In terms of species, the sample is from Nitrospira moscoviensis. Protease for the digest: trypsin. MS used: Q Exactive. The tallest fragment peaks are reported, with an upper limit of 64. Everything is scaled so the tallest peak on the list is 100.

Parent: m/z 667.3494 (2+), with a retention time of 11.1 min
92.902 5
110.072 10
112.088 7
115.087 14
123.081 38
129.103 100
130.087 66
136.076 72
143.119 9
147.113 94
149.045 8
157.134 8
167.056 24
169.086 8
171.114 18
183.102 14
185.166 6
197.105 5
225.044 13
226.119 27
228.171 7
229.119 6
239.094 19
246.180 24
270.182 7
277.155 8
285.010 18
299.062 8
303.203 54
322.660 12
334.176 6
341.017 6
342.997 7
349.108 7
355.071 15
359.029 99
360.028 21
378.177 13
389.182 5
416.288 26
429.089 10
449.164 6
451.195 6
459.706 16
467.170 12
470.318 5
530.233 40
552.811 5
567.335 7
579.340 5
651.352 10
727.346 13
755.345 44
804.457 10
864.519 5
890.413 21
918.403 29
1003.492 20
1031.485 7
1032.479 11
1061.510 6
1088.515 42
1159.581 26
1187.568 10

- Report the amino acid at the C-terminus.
  Lysine, symbol K.

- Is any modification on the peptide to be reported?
  No, none to report.

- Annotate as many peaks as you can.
  immonium R-NH3 at 112.088; y1-H2O at 129.103; y1-NH3 at 130.087; immonium Y at 136.076; internal LG-CO at 143.119; y1 at 147.113; internal LG at 171.114; b2-NH3 at 197.105; internal PQ at 226.119; y2-H2O at 228.171; y2 at 246.180; internal LGV at 270.182; internal YL at 277.155; y3 at 303.203; internal YLG at 334.176; b7²⁺ at 378.177; internal PQY at 389.182; y4 at 416.288; b8-NH3²⁺ at 451.195; b8²⁺ at 459.706; b5 at 530.233; y5 at 579.340; a7 at 727.346; b7 at 755.345; y7 at 804.457; a8 at 890.413; b8 at 918.403; a9 at 1003.492; b9 at 1031.485; b10 at 1088.515; a11 at 1159.581; b11 at 1187.568

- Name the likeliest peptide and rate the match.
  GRDSNPQYLGVK
Estimated probability: 0.99

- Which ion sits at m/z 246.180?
  At m/z 246.180 the ion is y2, which denotes the last 2 residues (VK), charge 1+.

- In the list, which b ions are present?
  b5, b7, b8, b9, b10 and b11.